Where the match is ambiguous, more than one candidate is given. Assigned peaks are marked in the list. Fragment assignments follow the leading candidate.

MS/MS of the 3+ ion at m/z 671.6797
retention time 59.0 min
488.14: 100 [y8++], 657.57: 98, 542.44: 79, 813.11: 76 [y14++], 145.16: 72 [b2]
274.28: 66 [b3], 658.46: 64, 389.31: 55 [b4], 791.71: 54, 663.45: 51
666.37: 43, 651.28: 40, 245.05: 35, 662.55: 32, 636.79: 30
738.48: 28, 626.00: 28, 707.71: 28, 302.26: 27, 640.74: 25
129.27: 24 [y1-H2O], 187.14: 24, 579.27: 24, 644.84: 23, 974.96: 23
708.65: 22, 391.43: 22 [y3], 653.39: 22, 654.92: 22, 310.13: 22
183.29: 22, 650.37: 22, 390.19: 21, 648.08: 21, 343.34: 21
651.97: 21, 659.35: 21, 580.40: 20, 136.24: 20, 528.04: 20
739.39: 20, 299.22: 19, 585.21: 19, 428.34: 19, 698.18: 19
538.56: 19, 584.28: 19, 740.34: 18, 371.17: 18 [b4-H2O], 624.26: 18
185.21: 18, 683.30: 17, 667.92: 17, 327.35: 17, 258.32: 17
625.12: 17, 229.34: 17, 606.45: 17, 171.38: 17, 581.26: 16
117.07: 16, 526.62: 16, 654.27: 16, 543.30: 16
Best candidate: SGEDPLVK(carb)GIPEDKNPFK (doubtful, 30%); SGEDPLVKGIPEDK(carb)NPFK (doubtful, 5%)
Too few site-determining ions to place the modification firmly.
Neutral mass: 2012.017 Da

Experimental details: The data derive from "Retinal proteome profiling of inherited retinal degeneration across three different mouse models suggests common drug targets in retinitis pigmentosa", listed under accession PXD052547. organism=Mus musculus. Sample conditions: material: retina; genotype: RhoP23H/WT heterozygous; health: retinitis pigmentosa model (autosomal dominant). The protease used was trypsin. Acquisition: HCD on Orbitrap Fusion Lumos. Expect fragment mass errors of up to 0.5 m/z.